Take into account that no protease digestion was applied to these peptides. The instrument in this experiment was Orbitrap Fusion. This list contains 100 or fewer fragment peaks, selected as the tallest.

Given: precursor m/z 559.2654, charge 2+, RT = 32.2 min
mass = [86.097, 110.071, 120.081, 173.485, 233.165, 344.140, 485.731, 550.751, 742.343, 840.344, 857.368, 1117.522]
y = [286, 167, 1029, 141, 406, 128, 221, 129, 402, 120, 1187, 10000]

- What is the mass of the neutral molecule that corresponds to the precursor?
  Neutral mass = 2 × (m/z − 1.00728) = 1116.516 Da.

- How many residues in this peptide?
  Length: 9 residues.

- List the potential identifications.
  FLDNQRHGM - 0.99

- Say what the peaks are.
  86.097	imm(L/I)
110.071	imm(H)
120.081	imm(F)
233.165	a_2
344.140	y_3
485.731	y_8^2
550.751	precursor-NH3^2
742.343	y_6
840.344	y_7-NH3
857.368	y_7
1117.522	precursor

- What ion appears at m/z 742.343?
  The identity of the m/z 742.343 peak is y_6: the last 6 residues (NQRHGM), charge 1+.